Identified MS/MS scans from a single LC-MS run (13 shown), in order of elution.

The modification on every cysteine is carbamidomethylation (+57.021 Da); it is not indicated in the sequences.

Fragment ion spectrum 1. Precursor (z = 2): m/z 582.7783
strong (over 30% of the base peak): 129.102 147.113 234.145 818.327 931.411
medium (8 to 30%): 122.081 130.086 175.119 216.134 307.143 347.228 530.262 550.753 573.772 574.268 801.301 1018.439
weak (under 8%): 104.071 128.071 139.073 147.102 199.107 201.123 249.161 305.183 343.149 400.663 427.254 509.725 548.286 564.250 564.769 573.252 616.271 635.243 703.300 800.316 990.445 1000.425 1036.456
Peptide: RDETNSDLSK
Confidence: very strong
Molecular formula: C45H77N15O21
Monoisotopic mass: 1163.5418 Da
Matched intensity: 79%
Species: Marchantia polymorpha
Matched peaks:
147.113 → y1
234.145 → y2
347.228 → y3
616.271 → b5
703.300 → b6
818.327 → b7
931.411 → b8
1018.439 → b9
509.725 → b9²⁺
129.102 → y1-H2O
130.086 → y1-NH3
216.134 → y2-H2O
990.445 → y9-H2O
343.149 → b6-H2O²⁺
800.316 → b7-H2O
801.301 → b7-NH3
400.663 → b7-H2O²⁺
1000.425 → b9-H2O
573.772 → prec-H2O²⁺
574.268 → prec-NH3²⁺
201.123 → int(LS)

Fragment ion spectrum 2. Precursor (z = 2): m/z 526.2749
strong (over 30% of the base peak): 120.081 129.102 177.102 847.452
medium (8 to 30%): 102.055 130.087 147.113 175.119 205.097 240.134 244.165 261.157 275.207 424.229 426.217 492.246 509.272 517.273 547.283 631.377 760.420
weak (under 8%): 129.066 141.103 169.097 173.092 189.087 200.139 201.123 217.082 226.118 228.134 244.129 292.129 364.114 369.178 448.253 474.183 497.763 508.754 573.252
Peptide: GFSEEQVKK
Confidence: very strong
Molecular formula: C46H74N12O16
Monoisotopic mass: 1050.5346 Da
Matched intensity: 74%
Species: Marchantia polymorpha
Matched peaks:
147.113 → y1
275.207 → y2
631.377 → y5
760.420 → y6
847.452 → y7
424.229 → y7²⁺
497.763 → y8²⁺
205.097 → b2
292.129 → b3
129.102 → y1-H2O
130.087 → y1-NH3
177.102 → a2
517.273 → prec-H2O²⁺
189.087 → int(SE-CO)
200.139 → int(QV-CO)
217.082 → int(SE)
228.134 → int(QV)
474.183 → int(SEEQ)
102.055 → immonium E
120.081 → immonium F

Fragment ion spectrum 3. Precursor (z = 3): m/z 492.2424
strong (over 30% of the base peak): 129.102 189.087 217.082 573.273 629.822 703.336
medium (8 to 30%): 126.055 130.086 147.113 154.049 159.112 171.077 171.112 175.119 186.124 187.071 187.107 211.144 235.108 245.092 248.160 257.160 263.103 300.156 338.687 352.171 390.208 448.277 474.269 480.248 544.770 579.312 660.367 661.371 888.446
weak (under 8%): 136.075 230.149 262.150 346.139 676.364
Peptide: SELGEAGKPTDSAGR
Confidence: very strong
Molecular formula: C59H99N19O25
Monoisotopic mass: 1473.7059 Da
Matched intensity: 51%
Matched peaks:
175.119 → y1
390.208 → y4
703.336 → y7
352.171 → y7²⁺
888.446 → y9
480.248 → y10²⁺
544.770 → y11²⁺
629.822 → y13²⁺
217.082 → b2
189.087 → a2
171.112 → int(LG)
186.124 → int(GK)
187.071 → int(GE)
257.160 → int(AGK)
300.156 → int(ELG)

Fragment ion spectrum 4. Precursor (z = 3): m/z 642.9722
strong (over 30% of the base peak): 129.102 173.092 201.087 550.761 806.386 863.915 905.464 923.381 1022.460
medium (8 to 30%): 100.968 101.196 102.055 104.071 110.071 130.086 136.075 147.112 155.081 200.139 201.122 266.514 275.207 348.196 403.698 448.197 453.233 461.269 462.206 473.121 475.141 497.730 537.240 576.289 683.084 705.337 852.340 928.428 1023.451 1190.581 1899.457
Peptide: AEGENHVDAVVTEDGEKK
Confidence: very strong
Molecular formula: C79H127N23O33
Monoisotopic mass: 1925.8967 Da
Matched intensity: 73%
Matched peaks:
147.112 → y1
275.207 → y2
461.269 → y4
576.289 → y5
705.337 → y6
806.386 → y7
403.698 → y7²⁺
905.464 → y8
453.233 → y8²⁺
1190.581 → y11
863.915 → y16²⁺
928.428 → y17²⁺
201.087 → b2
852.340 → b8
923.381 → b9
1022.460 → b10
129.102 → y1-H2O
130.086 → y1-NH3
173.092 → a2
201.122 → int(VT)
102.055 → immonium E
110.071 → immonium H

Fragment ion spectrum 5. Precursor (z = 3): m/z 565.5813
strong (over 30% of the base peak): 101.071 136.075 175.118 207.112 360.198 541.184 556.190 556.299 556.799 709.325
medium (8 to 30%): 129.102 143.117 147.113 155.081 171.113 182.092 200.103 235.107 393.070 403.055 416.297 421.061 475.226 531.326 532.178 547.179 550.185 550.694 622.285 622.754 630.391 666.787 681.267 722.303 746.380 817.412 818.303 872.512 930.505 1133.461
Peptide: AYQAQSDIHMACGDK
Confidence: strong
Molecular formula: C69H107N21O25S2
Monoisotopic mass: 1693.7188 Da
Matched intensity: 31%
Matched peaks:
147.113 → y1
681.267 → y6
1133.461 → y10
666.787 → y12²⁺
235.107 → b2
129.102 → y1-H2O
622.754 → y11-NH3²⁺
722.303 → y13-NH3²⁺
207.112 → a2
101.071 → immonium Q
136.075 → immonium Y

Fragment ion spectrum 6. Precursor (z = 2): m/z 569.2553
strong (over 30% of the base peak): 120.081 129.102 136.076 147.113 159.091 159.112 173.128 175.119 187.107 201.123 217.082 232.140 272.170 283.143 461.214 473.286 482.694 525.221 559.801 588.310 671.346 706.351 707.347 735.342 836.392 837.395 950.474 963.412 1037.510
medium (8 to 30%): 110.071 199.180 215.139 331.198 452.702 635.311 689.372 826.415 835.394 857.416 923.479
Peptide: TDWM(+15.99)DQLGR
Confidence: very strong
Molecular formula: C47H72N14O17S
Monoisotopic mass: 1136.4921 Da
Matched intensity: 28%
Matched peaks:
175.119 → y1
232.140 → y2
473.286 → y4
588.310 → y5
735.342 → y6
461.214 → y7²⁺
217.082 → b2
671.346 → y6-CH4SO
452.702 → y7-NH3²⁺
159.091 → immonium W

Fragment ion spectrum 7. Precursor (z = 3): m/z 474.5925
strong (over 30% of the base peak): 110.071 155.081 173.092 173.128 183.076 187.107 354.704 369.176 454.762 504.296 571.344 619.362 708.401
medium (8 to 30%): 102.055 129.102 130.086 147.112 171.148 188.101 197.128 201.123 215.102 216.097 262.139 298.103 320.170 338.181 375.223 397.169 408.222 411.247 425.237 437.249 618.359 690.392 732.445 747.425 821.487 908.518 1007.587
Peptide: EADVVSLHPVLDK
Confidence: very strong
Molecular formula: C63H104N16O21
Monoisotopic mass: 1420.7562 Da
Matched intensity: 80%
Species: Marchantia polymorpha
Matched peaks:
147.112 → y1
262.139 → y2
375.223 → y3
571.344 → y5
708.401 → y6
354.704 → y6²⁺
821.487 → y7
411.247 → y7²⁺
908.518 → y8
454.762 → y8²⁺
1007.587 → y9
504.296 → y9²⁺
129.102 → y1-H2O
130.086 → y1-NH3
690.392 → y6-H2O
183.076 → b2-H2O
298.103 → b3-H2O
397.169 → b4-H2O
102.055 → a1
173.092 → a2
173.128 → int(SL-CO)
187.107 → int(VS)
197.128 → int(PV)
201.123 → int(SL)
215.102 → int(DV)
320.170 → int(SLH-H2O)
338.181 → int(SLH)
425.237 → int(PVLD)
437.249 → int(VSLH)
110.071 → immonium H

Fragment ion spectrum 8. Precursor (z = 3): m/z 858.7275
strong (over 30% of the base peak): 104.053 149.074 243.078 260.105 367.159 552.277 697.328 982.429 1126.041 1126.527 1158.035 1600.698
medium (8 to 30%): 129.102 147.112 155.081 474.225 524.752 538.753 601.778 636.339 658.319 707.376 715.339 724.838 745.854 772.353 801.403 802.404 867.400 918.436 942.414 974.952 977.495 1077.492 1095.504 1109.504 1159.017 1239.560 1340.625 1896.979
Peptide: MQPGPDGKYPYTGSIDCAM(+15.99)QTLK
Confidence: very strong
Molecular formula: C110H172N28O37S3
Monoisotopic mass: 2573.1600 Da
Matched intensity: 66%
Species: Marchantia polymorpha
Matched peaks:
147.112 → y1
636.339 → y5
707.376 → y6
867.400 → y7
982.429 → y8
1095.504 → y9
1239.560 → y11
1340.625 → y12
974.952 → y17²⁺
1109.504 → y20²⁺
1158.035 → y21²⁺
772.353 → y21³⁺
260.105 → b2
129.102 → y1-H2O
918.436 → y8-CH4SO
1077.492 → y9-H2O
1126.041 → y21-CH4SO²⁺
243.078 → b2-NH3
155.081 → int(PG)
367.159 → int(PGPD)
552.277 → int(KYPY)
658.319 → int(PDGKYP)
104.053 → immonium M

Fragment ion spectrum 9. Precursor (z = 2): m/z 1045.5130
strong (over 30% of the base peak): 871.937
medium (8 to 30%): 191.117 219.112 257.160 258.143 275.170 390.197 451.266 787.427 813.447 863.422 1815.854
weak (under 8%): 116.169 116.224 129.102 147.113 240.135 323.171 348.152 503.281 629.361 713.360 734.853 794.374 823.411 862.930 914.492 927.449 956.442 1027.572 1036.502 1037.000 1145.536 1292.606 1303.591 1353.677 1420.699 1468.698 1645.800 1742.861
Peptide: AFEPPQKFDQDGNLIDQK
Confidence: very strong
Molecular formula: C93H140N24O31
Monoisotopic mass: 2089.0116 Da
Matched intensity: 85%
Species: Marchantia polymorpha
Matched peaks:
147.113 → y1
275.170 → y2
390.197 → y3
503.281 → y4
787.427 → y7
1145.536 → y10
1292.606 → y11
1420.699 → y12
1645.800 → y14
823.411 → y14²⁺
1742.861 → y15
871.937 → y15²⁺
219.112 → b2
348.152 → b3
1303.591 → b11
794.374 → b14²⁺
1815.854 → b16
129.102 → y1-H2O
257.160 → y2-H2O
258.143 → y2-NH3
862.930 → y15-H2O²⁺
863.422 → y15-NH3²⁺
927.449 → y16-H2O²⁺
191.117 → a2
1036.502 → prec-H2O²⁺
1037.000 → prec-NH3²⁺
323.171 → int(PPQ)
451.266 → int(PPQK)
713.360 → int(PPQKFD)

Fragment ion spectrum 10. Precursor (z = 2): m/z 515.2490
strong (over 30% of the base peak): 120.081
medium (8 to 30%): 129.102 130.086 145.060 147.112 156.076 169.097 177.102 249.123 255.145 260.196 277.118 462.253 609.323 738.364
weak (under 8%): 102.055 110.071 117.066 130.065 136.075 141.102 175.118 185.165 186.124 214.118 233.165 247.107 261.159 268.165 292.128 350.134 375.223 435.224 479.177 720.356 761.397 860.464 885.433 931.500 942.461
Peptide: SGFEFSDLK
Confidence: very strong
Molecular formula: C47H68N10O16
Monoisotopic mass: 1028.4815 Da
Matched intensity: 75%
Matched peaks:
147.112 → y1
260.196 → y2
375.223 → y3
462.253 → y4
609.323 → y5
738.364 → y6
885.433 → y7
942.461 → y8
145.060 → b2
292.128 → b3
129.102 → y1-H2O
130.086 → y1-NH3
720.356 → y6-H2O
117.066 → a2
249.123 → int(FE-CO)
277.118 → int(FE)
350.134 → int(FSD)
479.177 → int(EFSD)
102.055 → immonium E
120.081 → immonium F

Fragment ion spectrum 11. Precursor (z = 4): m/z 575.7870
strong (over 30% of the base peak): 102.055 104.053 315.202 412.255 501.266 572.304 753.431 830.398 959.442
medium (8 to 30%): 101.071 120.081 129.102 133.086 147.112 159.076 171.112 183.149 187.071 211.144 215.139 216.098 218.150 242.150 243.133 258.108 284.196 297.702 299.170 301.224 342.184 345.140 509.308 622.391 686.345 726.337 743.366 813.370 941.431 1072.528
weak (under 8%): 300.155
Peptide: LGIQPIMMSAGELESGNAGEPAK
Confidence: very strong
Molecular formula: C97H162N26O34S2
Monoisotopic mass: 2299.1188 Da
Matched intensity: 94%
Matched peaks:
147.112 → y1
218.150 → y2
315.202 → y3
501.266 → y5
572.304 → y6
686.345 → y7
743.366 → y8
830.398 → y9
959.442 → y10
1072.528 → y11
171.112 → b2
284.196 → b3
412.255 → b4
509.308 → b5
622.391 → b6
753.431 → b7
129.102 → y1-H2O
726.337 → y8-NH3
813.370 → y9-NH3
941.431 → y10-H2O
159.076 → int(SA)
183.149 → int(PI-CO)
187.071 → int(GE)
211.144 → int(PI)
215.139 → int(EL-CO)
216.098 → int(SAG)
242.150 → int(IQ)
243.133 → int(EL)
258.108 → int(AGE)
299.170 → int(GIQ)
300.155 → int(GEL)
342.184 → int(PIM)
345.140 → int(SAGE)
101.071 → immonium Q
102.055 → immonium E
104.053 → immonium M

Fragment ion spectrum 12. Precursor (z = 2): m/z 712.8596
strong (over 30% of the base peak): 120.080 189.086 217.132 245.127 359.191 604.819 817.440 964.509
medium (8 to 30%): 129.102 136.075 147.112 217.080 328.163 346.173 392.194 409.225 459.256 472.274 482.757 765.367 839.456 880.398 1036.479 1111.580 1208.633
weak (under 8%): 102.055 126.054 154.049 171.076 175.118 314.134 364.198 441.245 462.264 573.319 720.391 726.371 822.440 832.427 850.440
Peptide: SEPFFPFTLPDK
Confidence: very strong
Molecular formula: C70H97N13O19
Monoisotopic mass: 1423.7024 Da
Matched intensity: 84%
Matched peaks:
147.112 → y1
359.191 → y3
472.274 → y4
573.319 → y5
720.391 → y6
817.440 → y7
409.225 → y7²⁺
964.509 → y8
482.757 → y8²⁺
1111.580 → y9
1208.633 → y10
604.819 → y10²⁺
217.080 → b2
314.134 → b3
129.102 → y1-H2O
189.086 → a2
217.132 → int(PF-CO)
245.127 → int(PF)
328.163 → int(PFT-H2O)
346.173 → int(PFT)
392.194 → int(PFF)
459.256 → int(PFTL)
102.055 → immonium E
120.080 → immonium F
Probably co-isolated: LGAQAGDLILFGVDSTDTVSR/3 at m/z 712.37, with y1 175.118, b5 441.245, y4 462.264, b8 726.371, y7 765.367, b9 839.456, y8 880.398

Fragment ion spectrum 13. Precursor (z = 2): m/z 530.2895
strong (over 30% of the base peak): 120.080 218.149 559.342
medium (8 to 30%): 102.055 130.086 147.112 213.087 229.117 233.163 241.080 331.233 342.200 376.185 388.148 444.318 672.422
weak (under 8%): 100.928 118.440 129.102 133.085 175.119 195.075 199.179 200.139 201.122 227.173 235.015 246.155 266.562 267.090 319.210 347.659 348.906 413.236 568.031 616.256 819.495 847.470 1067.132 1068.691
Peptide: (-17.03)-QEFLDILAK
Confidence: very strong
Molecular formula: C50H78N10O15
Monoisotopic mass: 1058.5648 Da
Matched intensity: 81%
Species: Marchantia polymorpha
Matched peaks:
147.112 → y1
218.149 → y2
331.233 → y3
444.318 → y4
559.342 → y5
672.422 → y6
819.495 → y7
241.080 → b2
388.148 → b3
616.256 → b5
129.102 → y1-H2O
130.086 → y1-NH3
200.139 → y2-H2O
201.122 → y2-NH3
213.087 → a2
199.179 → int(IL-CO)
227.173 → int(IL)
229.117 → int(LD)
342.200 → int(LDI)
376.185 → int(FLD)
413.236 → int(DILA)
102.055 → immonium E
120.080 → immonium F

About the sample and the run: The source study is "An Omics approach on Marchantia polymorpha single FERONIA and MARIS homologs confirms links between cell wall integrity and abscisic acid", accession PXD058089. Organism: Marchantia polymorpha. Sample details: run type: fraction series; material: thallus with rhizoids; pooled conditions: Tak-1, Tak-2, Mpfer-1, Mpmri-1; extract: strong cation exchange fractionation; fraction: SCX fraction 6. For digestion, trypsin was used. The measurements used Q Exactive Plus as the mass spectrometer and HCD for fragmentation.